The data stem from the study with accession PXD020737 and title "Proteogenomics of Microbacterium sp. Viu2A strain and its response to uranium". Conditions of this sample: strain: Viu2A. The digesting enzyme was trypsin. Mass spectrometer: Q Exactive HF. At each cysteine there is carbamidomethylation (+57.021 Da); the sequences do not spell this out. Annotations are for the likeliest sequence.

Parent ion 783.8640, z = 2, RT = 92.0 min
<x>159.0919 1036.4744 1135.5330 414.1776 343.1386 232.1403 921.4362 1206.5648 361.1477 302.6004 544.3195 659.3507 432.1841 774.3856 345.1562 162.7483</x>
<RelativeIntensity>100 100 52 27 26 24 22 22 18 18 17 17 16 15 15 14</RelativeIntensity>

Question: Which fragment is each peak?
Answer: 232.1403 is y2 | 544.3195 is y6 | 659.3507 is y7 | 774.3856 is y8 | 921.4362 is y9 | 1036.4744 is y10 | 1135.5330 is y11 | 1206.5648 is y12 | 361.1477 is b3 | 432.1841 is b4 | 343.1386 is b3-H2O | 414.1776 is b4-H2O | 345.1562 is internal SWA | 159.0919 is W immonium

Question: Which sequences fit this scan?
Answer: SSWAVDFDDAGAIGR, probability 0.99

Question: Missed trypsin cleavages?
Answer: None.